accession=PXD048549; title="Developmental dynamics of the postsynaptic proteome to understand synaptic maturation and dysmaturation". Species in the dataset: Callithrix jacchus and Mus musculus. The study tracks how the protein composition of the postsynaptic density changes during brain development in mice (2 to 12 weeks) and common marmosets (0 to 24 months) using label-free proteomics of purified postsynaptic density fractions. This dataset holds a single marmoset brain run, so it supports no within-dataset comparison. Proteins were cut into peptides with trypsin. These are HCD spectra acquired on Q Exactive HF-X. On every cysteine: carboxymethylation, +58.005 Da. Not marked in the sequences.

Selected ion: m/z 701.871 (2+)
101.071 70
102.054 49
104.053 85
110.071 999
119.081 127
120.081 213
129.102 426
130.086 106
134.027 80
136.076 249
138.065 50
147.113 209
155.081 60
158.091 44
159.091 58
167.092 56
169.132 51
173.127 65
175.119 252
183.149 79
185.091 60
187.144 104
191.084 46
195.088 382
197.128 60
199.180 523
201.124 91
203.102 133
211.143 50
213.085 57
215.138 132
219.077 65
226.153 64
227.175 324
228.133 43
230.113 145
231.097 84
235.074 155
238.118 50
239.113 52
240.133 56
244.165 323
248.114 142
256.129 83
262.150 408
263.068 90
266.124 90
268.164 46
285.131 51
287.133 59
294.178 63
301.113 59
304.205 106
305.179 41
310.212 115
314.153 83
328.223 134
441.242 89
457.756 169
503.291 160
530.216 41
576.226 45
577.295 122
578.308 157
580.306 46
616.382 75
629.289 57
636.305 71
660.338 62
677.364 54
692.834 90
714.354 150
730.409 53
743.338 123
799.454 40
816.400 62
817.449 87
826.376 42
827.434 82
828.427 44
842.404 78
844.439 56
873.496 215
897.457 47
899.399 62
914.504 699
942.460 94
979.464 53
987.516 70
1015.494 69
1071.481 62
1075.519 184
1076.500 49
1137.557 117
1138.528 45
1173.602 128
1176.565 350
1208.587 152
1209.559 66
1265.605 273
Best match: ILTCPSNLGTGLR (prob. 99%)
Mods: only the fixed ones; Intensity explained: 25%; Bond coverage: 7 of 12; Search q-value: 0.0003; Neutral mass: 1401.727 Da; Cleavage: one end was not made by the enzyme; Order taken from the database: S6-N7, G9-L12
Peak assignments: 158.091 = y1-NH3 | 175.119 = y1 | 199.180 = a2 | 227.175 = b2 | 310.212 = b3-H2O | 328.223 = b3 | 457.756 = y9++ | 503.291 = y5 | 616.382 = y6 | 817.449 = y8 | 914.504 = y9 | 1075.519 = y10 | 1176.565 = y11